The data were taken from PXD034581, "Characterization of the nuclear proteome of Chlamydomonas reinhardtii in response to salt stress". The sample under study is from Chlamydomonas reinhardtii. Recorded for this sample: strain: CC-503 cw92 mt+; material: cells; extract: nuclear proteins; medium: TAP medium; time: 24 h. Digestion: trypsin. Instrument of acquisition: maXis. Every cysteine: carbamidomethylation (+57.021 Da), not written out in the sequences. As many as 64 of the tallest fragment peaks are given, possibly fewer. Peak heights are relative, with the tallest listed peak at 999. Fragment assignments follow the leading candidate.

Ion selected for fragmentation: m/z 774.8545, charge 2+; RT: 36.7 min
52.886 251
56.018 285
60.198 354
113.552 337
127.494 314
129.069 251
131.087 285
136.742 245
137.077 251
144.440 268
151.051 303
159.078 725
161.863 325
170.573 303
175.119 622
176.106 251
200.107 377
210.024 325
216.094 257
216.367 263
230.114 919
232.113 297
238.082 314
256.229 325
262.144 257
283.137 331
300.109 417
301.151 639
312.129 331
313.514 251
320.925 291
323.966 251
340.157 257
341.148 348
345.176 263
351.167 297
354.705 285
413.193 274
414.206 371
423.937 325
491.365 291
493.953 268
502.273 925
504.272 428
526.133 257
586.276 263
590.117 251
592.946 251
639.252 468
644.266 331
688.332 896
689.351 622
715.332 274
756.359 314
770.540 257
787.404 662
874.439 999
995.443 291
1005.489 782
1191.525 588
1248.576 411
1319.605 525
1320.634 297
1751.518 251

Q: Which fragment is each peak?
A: 175.12 y1 +R; 502.27 y4 +AQQ; 688.33 y6 +GE; 787.40 y7 +V; 874.44 y8 +S; 1005.49 y9 +M; 1191.53 y11 +GE; 1248.58 y12 +G; 1319.61 y13 +A; 159.08 b2 +SA; 230.11 b3 +A; 301.15 b4 +A; 414.21 y3-NH3; 283.14 b4-H2O; 340.16 b5-H2O

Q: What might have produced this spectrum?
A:
1. SAAAGGEMSVGEAQQR (confidence 0.99)

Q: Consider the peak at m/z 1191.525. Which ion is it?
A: Identity of m/z 1191.525: y11 - the last 11 residues (GEMSVGEAQQR), charge 1+.

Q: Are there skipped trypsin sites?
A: No missed sites.

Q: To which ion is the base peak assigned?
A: What appears at m/z 874.439 is y8, namely the last 8 residues (SVGEAQQR), charge 1+.